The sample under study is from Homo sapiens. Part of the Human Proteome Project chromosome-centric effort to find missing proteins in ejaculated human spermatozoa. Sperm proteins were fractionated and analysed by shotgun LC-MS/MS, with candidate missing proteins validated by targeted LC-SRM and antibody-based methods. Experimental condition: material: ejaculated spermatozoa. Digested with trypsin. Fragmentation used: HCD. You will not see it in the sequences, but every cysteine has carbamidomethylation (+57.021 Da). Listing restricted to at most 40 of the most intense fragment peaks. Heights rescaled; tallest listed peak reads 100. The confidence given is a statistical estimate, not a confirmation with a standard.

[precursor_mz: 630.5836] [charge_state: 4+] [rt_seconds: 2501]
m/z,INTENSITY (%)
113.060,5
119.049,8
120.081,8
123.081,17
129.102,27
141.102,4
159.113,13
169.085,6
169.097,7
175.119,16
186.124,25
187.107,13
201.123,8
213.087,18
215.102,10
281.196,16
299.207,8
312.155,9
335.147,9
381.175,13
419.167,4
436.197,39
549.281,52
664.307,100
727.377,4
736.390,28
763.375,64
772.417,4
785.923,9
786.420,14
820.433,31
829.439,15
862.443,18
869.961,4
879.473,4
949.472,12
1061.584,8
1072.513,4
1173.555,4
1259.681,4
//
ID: GKLTGMAFRVPTPDVSVVDLTCR
Conf.: confident, 99%
Formula: C109H183N31O33S2
Monoisotopic mass: 2518.3036 Da
Error: +0.7 ppm
Matched intensity: 85%
Bonds covered: 13 of 22
From protein: Glyceraldehyde-3-phosphate dehydrogenase, testis-specific (GAPDHS, O14556)
Species: Homo sapiens
Precursor neutral mass: 2518.305 Da
Residues whose order the peaks leave open: G1-K2, T4-V10, P11-T12, P13-D14
Assigned peaks:
mz,ion
120.081,immonium F
141.102,b3-18(2+)
159.113,VS-28 internal
169.097,b2-17
175.119,y1
186.124,b2
187.107,VS internal
213.087,PD internal
215.102,DV internal
281.196,b3-18
299.207,b3
312.155,PDV internal
335.147,y2
419.167,y3-17
436.197,y3
549.281,y4
664.307,y5
727.377,b14-18(2+)
736.390,b14(2+)
763.375,y6
785.923,b15(2+)
786.420,b15(2+) 13C
820.433,b16-18(2+)
829.439,b16(2+)
862.443,y7
869.961,b17-18(2+)
949.472,y8
1061.584,b10
1259.681,b12